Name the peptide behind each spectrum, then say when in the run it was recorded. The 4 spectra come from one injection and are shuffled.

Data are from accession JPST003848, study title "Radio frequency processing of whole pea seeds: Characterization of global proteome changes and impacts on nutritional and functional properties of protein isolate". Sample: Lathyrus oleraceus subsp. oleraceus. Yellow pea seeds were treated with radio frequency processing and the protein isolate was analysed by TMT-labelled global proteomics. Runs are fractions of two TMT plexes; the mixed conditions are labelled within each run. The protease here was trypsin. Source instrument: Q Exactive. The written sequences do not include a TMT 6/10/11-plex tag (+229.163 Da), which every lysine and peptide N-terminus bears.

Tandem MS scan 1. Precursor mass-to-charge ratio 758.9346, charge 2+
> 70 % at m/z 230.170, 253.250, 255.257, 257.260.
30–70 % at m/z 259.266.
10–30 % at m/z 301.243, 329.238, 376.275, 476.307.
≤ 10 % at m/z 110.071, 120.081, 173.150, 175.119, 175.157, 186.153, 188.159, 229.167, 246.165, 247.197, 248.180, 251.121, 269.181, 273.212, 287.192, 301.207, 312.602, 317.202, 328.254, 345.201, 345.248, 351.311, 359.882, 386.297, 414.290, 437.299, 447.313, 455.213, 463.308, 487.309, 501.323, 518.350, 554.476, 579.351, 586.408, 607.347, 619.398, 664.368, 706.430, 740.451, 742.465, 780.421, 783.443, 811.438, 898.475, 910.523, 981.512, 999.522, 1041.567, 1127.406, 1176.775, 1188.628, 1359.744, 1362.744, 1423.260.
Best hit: VFMGFSTAAK - 99%
Annotation: immonium F = 120.081 | cleaved tag = 230.170 | a1+ = 301.243 | b1+ = 329.238 | y1+ = 376.275 | y2+ = 447.313 | b2+ = 476.307 | y3-NH3+ = 501.323 | y3+ = 518.350 | a3+ = 579.351 | b3+ = 607.347 | y4+ = 619.398 | b4+ = 664.368 | y5+ = 706.430 | a5+ = 783.443 | b5+ = 811.438 | b6+ = 898.475 | y7+ = 910.523 | b7-H2O+ = 981.512 | b7+ = 999.522 | y8+ = 1041.567 | y9+ = 1188.628
Elution time: 61.9 minutes

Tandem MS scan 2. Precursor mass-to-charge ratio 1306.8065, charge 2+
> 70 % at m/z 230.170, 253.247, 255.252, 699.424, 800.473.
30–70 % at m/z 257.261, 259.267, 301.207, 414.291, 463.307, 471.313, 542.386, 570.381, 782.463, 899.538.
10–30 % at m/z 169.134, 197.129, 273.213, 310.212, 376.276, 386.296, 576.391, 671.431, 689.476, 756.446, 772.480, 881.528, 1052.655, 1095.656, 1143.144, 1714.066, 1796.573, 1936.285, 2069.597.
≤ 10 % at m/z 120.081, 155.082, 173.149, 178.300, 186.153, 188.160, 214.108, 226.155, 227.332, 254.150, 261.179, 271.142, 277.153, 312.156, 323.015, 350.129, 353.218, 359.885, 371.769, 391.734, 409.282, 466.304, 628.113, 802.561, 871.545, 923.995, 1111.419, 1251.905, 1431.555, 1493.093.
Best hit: ALGVETVPVLVGPVSYLLLSK - 99%
Annotation: GP internal = 155.082 | VP-CO internal = 169.134 | VP internal = 197.129 | cleaved tag = 230.170 | VGP internal = 254.150 | a1+ = 273.213 | YL internal = 277.153 | b1+ = 301.207 | PVL internal = 310.212 | VGPV internal = 353.218 | y1+ = 376.276 | a2+ = 386.296 | VPVL internal = 409.282 | b2+ = 414.291 | y2+ = 463.307 | PVLVG internal = 466.304 | b3+ = 471.313 | a4+ = 542.386 | b4+ = 570.381 | y3+ = 576.391 | a5+ = 671.431 | y4+ = 689.476 | b5+ = 699.424 | a6+ = 772.480 | b6-H2O+ = 782.463 | b6+ = 800.473 | y5+ = 802.561 | a7+ = 871.545 | b7-H2O+ = 881.528 | b7+ = 899.538 | y7+ = 1052.655 | b9+ = 1095.656 | y14+ = 1714.066
Elution time: 103.8 minutes

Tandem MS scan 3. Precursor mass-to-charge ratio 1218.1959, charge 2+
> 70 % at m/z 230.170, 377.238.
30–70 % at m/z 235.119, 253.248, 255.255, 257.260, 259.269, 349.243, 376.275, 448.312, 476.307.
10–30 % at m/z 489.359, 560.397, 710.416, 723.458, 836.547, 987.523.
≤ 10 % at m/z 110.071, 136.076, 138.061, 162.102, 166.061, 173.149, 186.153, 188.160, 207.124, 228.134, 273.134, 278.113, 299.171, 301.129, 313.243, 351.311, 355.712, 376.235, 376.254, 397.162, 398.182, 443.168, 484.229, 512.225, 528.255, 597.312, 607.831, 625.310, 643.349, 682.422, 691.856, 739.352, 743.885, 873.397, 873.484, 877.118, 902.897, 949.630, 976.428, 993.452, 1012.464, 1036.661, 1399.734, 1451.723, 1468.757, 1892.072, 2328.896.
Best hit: FVPHYNLNANSIIYALK - 99%
Annotation: immonium H = 110.071 | immonium Y = 136.076 | PH-CO internal = 207.124 | NL internal = 228.134 | cleaved tag = 230.170 | PH internal = 235.119 | HY-CO internal = 273.134 | YN internal = 278.113 | LNA internal = 299.171 | HY internal = 301.129 | a1+ = 349.243 | y1+ = 376.275 | b1+ = 377.238 | PHY internal = 398.182 | a2+ = 448.312 | b2+ = 476.307 | y2+ = 489.359 | PHYN internal = 512.225 | HYNL internal = 528.255 | y3+ = 560.397 | b8++ = 607.831 | PHYNL internal = 625.310 | b9++ = 643.349 | a4+ = 682.422 | b10-NH3++ = 691.856 | b4+ = 710.416 | y4+ = 723.458 | PHYNLN internal = 739.352 | b11++ = 743.885 | y5+ = 836.547 | b5+ = 873.484 | y6+ = 949.630 | b6+ = 987.523 | y7+ = 1036.661 | b10+ = 1399.734 | b11-H2O+ = 1468.757
Elution time: 74.9 minutes

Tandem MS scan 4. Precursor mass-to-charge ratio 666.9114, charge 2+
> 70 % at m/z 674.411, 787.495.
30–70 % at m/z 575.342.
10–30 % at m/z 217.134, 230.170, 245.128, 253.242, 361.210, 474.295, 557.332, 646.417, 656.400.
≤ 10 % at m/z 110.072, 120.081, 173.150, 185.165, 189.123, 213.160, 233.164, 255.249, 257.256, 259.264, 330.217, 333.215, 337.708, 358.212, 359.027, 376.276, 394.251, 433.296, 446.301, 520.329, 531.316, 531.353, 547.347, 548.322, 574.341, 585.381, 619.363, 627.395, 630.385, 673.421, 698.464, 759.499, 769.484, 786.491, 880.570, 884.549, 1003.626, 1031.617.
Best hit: MLTVLPFLVA - 99%
Annotation: immonium F = 120.081 | VL-CO internal = 185.165 | y2+ = 189.123 | VL internal = 213.160 | PF-CO internal = 217.134 | cleaved tag = 230.170 | PF internal = 245.128 | a1+ = 333.215 | LPF internal = 358.212 | b1+ = 361.210 | a2+ = 446.301 | b2+ = 474.295 | a3+ = 547.347 | b3-H2O+ = 557.332 | b3+ = 575.342 | a4+ = 646.417 | b4-H2O+ = 656.400 | b4+ = 674.411 | a5+ = 759.499 | b5-H2O+ = 769.484 | b5+ = 787.495 | b6+ = 884.549 | a7+ = 1003.626 | b7+ = 1031.617
Elution time: 109.0 minutes